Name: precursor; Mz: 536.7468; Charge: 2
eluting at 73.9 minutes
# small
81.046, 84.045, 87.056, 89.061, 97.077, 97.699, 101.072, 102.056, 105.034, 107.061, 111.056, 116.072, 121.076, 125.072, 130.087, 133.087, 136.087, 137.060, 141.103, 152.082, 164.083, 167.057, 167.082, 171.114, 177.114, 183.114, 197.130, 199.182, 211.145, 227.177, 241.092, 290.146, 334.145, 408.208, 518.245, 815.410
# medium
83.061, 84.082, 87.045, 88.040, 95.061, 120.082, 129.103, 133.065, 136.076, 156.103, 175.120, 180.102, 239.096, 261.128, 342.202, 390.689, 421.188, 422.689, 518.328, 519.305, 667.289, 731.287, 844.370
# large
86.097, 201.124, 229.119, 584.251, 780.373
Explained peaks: 175.12 y_1, 290.15 y_2, 421.19 y_3, 584.25 y_4, 731.29 y_5, 844.37 y_6, 422.69 y_6 2+, 229.12 b_2, 342.20 b_3, 667.29 y_5-CH4SO, 780.37 y_6-CH4SO, 390.69 y_6-CH4SO 2+, 88.04 a_1, 201.12 a_2, 199.18 int. IL-CO, 227.18 int. IL, 261.13 int. LM(+15.99), 86.10 imm L/I, 136.08 imm Y
Match: DILM(+15.99)YMDR
P(correct): 0.99
Elemental formula: C45H73N11O15S2 | Theoretical neutral mass: 1071.4729 Da | Error: +5.7 ppm | Backbone bonds with an ion: 6 of 7 | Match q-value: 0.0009 | Precursor neutral mass: 1071.479 Da

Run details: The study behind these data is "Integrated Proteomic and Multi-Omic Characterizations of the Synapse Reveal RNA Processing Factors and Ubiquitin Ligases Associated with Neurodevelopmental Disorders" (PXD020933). Species in the dataset: Homo sapiens and Mus musculus. Sample conditions: material: cortex; genotype: wild type; treatment: immunoprecipitation with anti-CUL3; time: adult; extract: immunoprecipitate. The protein sample was treated with trypsin for digestion. Setup: Q Exactive, HCD.